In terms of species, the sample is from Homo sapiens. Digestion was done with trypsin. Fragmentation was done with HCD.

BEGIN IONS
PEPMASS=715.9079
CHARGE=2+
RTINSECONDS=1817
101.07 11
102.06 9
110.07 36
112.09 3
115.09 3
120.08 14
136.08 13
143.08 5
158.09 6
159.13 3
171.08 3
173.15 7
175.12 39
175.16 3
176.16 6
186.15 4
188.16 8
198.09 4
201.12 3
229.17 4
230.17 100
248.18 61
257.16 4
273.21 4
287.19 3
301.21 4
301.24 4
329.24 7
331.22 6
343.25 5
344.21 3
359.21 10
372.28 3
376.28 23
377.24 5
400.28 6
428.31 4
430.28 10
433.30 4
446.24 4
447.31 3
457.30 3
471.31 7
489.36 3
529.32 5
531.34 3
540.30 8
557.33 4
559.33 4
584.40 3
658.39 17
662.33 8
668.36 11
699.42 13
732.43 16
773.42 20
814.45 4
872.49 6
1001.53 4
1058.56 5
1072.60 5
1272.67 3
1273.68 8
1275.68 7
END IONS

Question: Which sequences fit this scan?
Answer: (+229.16)-ESIVDVEGVVR, probability 99%

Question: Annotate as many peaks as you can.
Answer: 230.17 -> whole tag, 175.12 -> y1, 773.42 -> b5, 359.21 -> b1, 430.28 -> y4, 102.06 -> imm. E, 331.22 -> a1, 158.09 -> y1-NH3, 872.49 -> b6, 1072.60 -> y10, 1058.56 -> b8, 446.24 -> b2, 559.33 -> b3, 1001.53 -> b7, 257.16 -> y2-NH3, 112.09 -> imm. R-NH3, 531.34 -> a3

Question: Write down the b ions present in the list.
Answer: b1, b2, b3, b5, b6, b7 and b8.

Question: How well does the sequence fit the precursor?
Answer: Calculated m/z: 715.9063; error: +2.3 ppm.

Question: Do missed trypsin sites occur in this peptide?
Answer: No missed cleavages.

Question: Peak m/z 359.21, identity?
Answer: The peak at m/z 359.21 comes from b1, that is, the first residue (E), charge 1+.